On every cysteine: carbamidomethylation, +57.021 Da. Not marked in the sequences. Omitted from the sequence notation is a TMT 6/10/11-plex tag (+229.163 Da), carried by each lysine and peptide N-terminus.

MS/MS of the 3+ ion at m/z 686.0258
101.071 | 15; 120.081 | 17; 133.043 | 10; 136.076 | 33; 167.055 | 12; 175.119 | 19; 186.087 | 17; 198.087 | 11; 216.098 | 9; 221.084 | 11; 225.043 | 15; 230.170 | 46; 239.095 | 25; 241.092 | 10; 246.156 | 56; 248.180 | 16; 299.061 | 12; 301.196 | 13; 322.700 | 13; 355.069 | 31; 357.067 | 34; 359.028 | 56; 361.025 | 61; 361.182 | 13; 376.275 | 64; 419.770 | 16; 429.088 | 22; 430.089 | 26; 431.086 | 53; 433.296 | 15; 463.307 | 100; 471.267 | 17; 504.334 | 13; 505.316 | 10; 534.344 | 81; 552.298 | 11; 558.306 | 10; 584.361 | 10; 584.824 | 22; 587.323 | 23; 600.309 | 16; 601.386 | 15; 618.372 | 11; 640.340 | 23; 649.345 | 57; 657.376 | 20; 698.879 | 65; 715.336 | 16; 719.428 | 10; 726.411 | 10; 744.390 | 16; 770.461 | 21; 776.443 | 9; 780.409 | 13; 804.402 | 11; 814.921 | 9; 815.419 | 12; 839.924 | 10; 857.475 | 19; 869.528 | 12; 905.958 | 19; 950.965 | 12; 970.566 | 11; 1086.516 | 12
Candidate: PTGVCLISGQVDEPQAR (good, 90%)
PTMs: only the fixed ones
Elemental formula: C84[13C]4H147N24[15N]O29S
Theoretical neutral mass: 2055.0622 Da
Explained intensity: 18%
Backbone bonds with an ion: 9 of 16
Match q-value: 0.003
Neutral mass: 2055.056 Da
Residues the ladder does not order: P1-V4, S8-V11, P14-Q15
Labelled peaks:
101.071 | 15 = imm(Q); 120.081 | 17 = n/a; 133.043 | 10 = imm(C(cam)); 136.076 | 33 = n/a; 167.055 | 12 = n/a; 175.119 | 19 = y(1); 186.087 | 17 = n/a; 198.087 | 11 = n/a; 216.098 | 9 = n/a; 221.084 | 11 = n/a; 225.043 | 15 = n/a; 230.170 | 46 = whole tag; 239.095 | 25 = n/a; 241.092 | 10 = n/a; 246.156 | 56 = y(2); 248.180 | 16 = n/a; 299.061 | 12 = n/a; 301.196 | 13 = n/a; 322.700 | 13 = n/a; 355.069 | 31 = n/a; 357.067 | 34 = n/a; 359.028 | 56 = n/a; 361.025 | 61 = n/a; 361.182 | 13 = n/a; 376.275 | 64 = n/a; 419.770 | 16 = n/a; 429.088 | 22 = n/a; 430.089 | 26 = n/a; 431.086 | 53 = n/a; 433.296 | 15 = n/a; 463.307 | 100 = n/a; 471.267 | 17 = y(4); 504.334 | 13 = n/a; 505.316 | 10 = n/a; 534.344 | 81 = n/a; 552.298 | 11 = n/a; 558.306 | 10 = n/a; 584.361 | 10 = b(4); 584.824 | 22 = n/a; 587.323 | 23 = n/a; 600.309 | 16 = y(5); 601.386 | 15 = n/a; 618.372 | 11 = n/a; 640.340 | 23 = n/a; 649.345 | 57 = n/a; 657.376 | 20 = n/a; 698.879 | 65 = n/a; 715.336 | 16 = y(6); 719.428 | 10 = n/a; 726.411 | 10 = n/a; 744.390 | 16 = b(5); 770.461 | 21 = n/a; 776.443 | 9 = n/a; 780.409 | 13 = n/a; 804.402 | 11 = n/a; 814.921 | 9 = n/a; 815.419 | 12 = n/a; 839.924 | 10 = n/a; 857.475 | 19 = b(6); 869.528 | 12 = n/a; 905.958 | 19 = n/a; 950.965 | 12 = n/a; 970.566 | 11 = b(7); 1086.516 | 12 = y(10)

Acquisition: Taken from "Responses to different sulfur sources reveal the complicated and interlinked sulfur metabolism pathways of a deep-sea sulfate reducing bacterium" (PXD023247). Sample organism: Oceanidesulfovibrio marinus. Sample details: run type: fraction series; strain: CS1; material: cells. Enzyme used for proteolysis: trypsin. Setup: Q Exactive Plus, HCD.